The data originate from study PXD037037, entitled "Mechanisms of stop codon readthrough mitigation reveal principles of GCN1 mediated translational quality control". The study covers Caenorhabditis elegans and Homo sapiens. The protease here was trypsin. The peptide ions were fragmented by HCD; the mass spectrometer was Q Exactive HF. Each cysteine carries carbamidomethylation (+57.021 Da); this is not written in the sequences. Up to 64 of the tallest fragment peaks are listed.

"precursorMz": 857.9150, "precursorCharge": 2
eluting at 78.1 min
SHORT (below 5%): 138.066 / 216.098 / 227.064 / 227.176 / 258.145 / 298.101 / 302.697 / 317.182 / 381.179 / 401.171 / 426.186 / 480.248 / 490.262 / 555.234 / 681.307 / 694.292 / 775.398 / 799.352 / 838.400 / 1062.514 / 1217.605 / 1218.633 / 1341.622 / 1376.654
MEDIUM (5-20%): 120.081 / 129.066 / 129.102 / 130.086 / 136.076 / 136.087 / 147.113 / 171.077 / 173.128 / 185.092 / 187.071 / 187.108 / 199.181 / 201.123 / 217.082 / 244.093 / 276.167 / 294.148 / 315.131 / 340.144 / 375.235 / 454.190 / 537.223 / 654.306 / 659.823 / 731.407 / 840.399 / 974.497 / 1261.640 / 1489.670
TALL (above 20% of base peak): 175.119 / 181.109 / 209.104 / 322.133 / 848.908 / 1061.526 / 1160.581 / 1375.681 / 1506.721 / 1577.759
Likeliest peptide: HAMNTVSNELQDVTR [confident, 99%]
Modified residues: none
Calculated monoisotopic mass: 1713.8104 Da
Explained intensity: 70%
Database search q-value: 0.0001
Protein's organism: Caenorhabditis elegans
Order taken from the database: N8-E9, L10-Q11
Marked peaks: 173.13 internal TV-CO, 175.12 y1, 181.11 a2, 187.11 internal VS, 201.12 internal TV, 209.10 b2, 216.10 internal NT, 244.09 internal NE, 276.17 y2, 322.13 b3-H2O, 340.14 b3, 375.24 y3, 454.19 b4, 490.26 y4, 537.22 b5-H2O, 555.23 b5, 654.31 b6, 731.41 y6, 848.91 precursor-H2O 2+, 974.50 y8, 1061.53 y9, 1160.58 y10, 1261.64 y11, 1375.68 y12, 1506.72 y13, 1577.76 y14